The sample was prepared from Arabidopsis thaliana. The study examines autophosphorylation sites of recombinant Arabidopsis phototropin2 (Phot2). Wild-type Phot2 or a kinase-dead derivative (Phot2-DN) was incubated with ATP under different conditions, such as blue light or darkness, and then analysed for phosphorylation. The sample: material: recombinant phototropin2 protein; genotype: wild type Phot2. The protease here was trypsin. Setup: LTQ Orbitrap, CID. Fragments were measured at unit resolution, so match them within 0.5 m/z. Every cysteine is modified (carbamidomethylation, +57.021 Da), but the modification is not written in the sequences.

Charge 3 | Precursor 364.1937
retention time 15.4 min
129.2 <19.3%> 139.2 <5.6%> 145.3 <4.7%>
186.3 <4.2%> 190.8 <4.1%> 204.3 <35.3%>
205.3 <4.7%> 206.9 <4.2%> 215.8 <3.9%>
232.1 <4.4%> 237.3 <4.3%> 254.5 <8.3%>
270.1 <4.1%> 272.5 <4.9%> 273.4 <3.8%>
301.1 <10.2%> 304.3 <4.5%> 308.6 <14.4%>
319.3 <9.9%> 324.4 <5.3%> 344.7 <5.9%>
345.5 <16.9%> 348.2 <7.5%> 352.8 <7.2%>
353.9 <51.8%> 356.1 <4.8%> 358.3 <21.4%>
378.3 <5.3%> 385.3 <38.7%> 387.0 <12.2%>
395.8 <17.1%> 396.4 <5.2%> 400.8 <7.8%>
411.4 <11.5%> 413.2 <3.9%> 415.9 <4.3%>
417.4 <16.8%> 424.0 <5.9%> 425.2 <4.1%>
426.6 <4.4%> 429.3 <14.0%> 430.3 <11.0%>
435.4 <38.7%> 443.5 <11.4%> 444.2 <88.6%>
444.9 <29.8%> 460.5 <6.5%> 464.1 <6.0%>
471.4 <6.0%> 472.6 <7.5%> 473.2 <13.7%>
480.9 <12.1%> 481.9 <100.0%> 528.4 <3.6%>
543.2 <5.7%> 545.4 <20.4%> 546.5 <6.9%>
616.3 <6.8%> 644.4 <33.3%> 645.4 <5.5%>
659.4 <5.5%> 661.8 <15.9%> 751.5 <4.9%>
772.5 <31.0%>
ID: IRDCVKN(+0.98)GK 99%
Chemical formula: C44H79N15O15S
Theoretical neutral mass: 1089.5601 Da
Precursor mass error: -0.7 ppm
Bonds covered: 6 of 8
Measured neutral mass: 1089.559 Da
Order taken from the database: I1-R2, G8-K9
Ions assigned: y2 204.3 | y3 319.3 | y6++ 353.9 | y7++ 411.4 | b3 385.3 | b4 545.4 | b5 644.4 | b6 772.5 | b6++ 387.0 | b7++ 444.2 | y1-H2O 129.2 | b7-H2O++ 435.4 | p-H2O+++ 358.3 | b5 isotope 645.4